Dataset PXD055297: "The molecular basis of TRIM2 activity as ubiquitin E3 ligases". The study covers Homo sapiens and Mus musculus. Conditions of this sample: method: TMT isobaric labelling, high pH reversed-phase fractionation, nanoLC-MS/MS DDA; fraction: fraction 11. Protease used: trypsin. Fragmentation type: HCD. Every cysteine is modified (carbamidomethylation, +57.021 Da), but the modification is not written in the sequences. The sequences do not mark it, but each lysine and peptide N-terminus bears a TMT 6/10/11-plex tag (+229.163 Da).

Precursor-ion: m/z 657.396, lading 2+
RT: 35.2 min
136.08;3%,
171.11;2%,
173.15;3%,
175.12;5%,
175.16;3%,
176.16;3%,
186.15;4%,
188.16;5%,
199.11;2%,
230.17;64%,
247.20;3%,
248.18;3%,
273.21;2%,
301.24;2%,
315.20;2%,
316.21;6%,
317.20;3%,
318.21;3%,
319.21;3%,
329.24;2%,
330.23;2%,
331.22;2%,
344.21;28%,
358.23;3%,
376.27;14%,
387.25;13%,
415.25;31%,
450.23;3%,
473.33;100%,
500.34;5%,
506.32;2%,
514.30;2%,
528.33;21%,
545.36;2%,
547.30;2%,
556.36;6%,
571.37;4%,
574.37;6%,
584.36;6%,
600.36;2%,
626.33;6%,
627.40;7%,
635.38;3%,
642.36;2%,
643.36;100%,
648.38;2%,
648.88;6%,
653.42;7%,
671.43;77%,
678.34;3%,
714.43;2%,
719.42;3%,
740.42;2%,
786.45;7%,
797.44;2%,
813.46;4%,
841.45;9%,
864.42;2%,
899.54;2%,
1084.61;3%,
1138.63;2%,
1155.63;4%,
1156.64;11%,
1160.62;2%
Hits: {"NALDPTPK": "99%"}
Formula: C53[13C]8H102N12[15N]2O17
Calculated mass: 1312.7756 Da
Intensity explained: 79%
Cleavages seen: 7 of 7
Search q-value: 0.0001
Species: Mus musculus
Fragment assignments: y1 at 376.27 | y2 at 473.33 | y3 at 574.37 | y4 at 671.43 | y5 at 786.45 | y6 at 899.54 | b1 at 344.21 | b2 at 415.25 | b3 at 528.33 | b4 at 643.36 | b6 at 841.45 | y3-H2O at 556.36 | y4-H2O at 653.42 | b4-NH3 at 626.33 | a1 at 316.21 | a2 at 387.25 | a3 at 500.34 | p-NH3++ at 648.88 | int PT-CO at 171.11 | int PT at 199.11 | tag ion at 230.17